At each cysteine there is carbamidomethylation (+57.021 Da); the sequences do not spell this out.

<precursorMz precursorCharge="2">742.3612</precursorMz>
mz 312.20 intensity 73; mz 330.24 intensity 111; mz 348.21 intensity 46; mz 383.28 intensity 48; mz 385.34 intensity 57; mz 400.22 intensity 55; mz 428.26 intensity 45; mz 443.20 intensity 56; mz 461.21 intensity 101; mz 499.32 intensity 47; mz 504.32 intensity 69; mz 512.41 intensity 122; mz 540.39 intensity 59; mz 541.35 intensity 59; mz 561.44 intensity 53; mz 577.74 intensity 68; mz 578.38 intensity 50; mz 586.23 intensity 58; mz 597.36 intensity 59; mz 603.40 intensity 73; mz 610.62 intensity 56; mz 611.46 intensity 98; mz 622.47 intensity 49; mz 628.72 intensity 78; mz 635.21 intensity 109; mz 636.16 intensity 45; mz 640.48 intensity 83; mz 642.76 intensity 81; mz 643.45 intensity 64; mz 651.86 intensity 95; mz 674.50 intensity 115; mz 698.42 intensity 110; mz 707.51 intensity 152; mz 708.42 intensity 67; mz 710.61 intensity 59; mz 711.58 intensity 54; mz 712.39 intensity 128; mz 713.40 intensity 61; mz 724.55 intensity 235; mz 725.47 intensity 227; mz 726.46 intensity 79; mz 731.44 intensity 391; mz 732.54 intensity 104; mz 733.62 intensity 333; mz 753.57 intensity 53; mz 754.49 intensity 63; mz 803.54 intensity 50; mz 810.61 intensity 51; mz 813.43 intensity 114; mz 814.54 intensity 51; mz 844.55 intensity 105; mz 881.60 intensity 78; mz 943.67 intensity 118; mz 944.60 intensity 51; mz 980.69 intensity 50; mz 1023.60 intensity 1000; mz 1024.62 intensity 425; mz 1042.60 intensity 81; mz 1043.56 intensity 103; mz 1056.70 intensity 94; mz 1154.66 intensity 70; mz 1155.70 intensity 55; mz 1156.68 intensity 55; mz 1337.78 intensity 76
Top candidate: LSEMPLTN[+0.9840]GMYVK [98%]
Calculated monoisotopic mass: 1482.7098 Da; Error: -1.3 ppm; Share of listed intensity explained: 43%; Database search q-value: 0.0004; Organism: Bacillus subtilis; Precursor neutral mass: 1482.708 Da
Peak identities:
312.20,b3-H2O
330.24,b3
443.20,b4-H2O
461.21,b4
512.41,y9++
597.36,y5
643.45,a6
712.39,y6
713.40,y6 13C
733.62,precursor-H2O++
754.49,b7-H2O
813.43,y7
814.54,y7 13C
1023.60,y9
1024.62,y9 13C
1154.66,y10
1155.70,y10 13C
1337.78,b12

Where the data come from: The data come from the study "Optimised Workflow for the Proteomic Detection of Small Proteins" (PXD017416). Organism: Bacillus subtilis subsp. subtilis str. 168. The sample: strain: 168 trp+; material: cells; extract: trypsin digest; method: LTQ Orbitrap Elite, CID. Peptides were produced with trypsin as the protease. Ions fragmented via CID. The fragment scans are low resolution (about ±0.5 m/z).